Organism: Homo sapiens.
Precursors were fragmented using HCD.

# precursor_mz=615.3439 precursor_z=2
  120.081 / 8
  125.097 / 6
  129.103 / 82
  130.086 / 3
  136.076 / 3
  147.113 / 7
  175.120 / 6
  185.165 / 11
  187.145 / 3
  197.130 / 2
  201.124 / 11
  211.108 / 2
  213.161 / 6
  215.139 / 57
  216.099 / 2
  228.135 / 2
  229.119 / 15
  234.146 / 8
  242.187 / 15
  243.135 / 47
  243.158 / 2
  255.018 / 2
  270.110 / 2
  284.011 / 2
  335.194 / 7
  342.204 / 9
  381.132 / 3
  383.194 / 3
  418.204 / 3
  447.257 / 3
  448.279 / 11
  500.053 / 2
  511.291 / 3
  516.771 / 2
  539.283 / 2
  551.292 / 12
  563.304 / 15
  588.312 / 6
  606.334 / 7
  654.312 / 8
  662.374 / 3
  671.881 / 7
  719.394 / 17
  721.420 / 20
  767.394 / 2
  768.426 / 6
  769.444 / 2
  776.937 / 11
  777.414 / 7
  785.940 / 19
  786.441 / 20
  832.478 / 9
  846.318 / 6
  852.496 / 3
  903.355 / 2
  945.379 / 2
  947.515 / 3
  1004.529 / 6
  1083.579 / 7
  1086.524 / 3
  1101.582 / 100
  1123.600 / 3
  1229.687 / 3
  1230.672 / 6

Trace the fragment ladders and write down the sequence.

From precursor m/z 615.3439 and charge 2+, the neutral mass comes to 1228.673 Da.

y series, reading in from the C-terminus, initial value water plus a proton (19.018):
y1 147.113: +128.095 = K
y2 234.146: +87.033 = S
y3 335.194: +101.048 = T
y4 448.279: +113.085 = L/I
y5 563.304: +115.025 = D
y6 662.374: +99.070 = V
y7 719.394: +57.020 = G
y8 832.478: +113.084 = L/I
y9 947.515: +115.037 = D
y10 1004.529: +57.014 = G
y11 1101.582: +97.053 = P
End of the y ladder to MH+: 128.10 = K

Start at 1.007 (a proton) and follow the b series from the N-terminus:
b 511.291: +510.284 = a stretch that the mass alone does not identify
b 1083.579: +572.288 = a stretch that the mass alone does not identify
Final b -> MH+ less water: 128.09 = K

The peptide assignment is KPGDLGVDLTSK, for which the calculated mass is 1228.666 Da. Note that the steps do not separate L from I.

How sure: very high, 99%
Peak labels:
y1-H2O	129.103
y1-NH3	130.086
y1	147.113
y2	234.146
PGD internal	270.110
y3	335.194
b8-NH3++	383.194
y4	448.279
b5	511.291
PGDLGV internal	539.283
y11++	551.292
y5	563.304
precursor-H2O++	606.334
y6	662.374
y7	719.394
y8	832.478
y9	947.515
y10	1004.529
b11	1083.579
y11	1101.582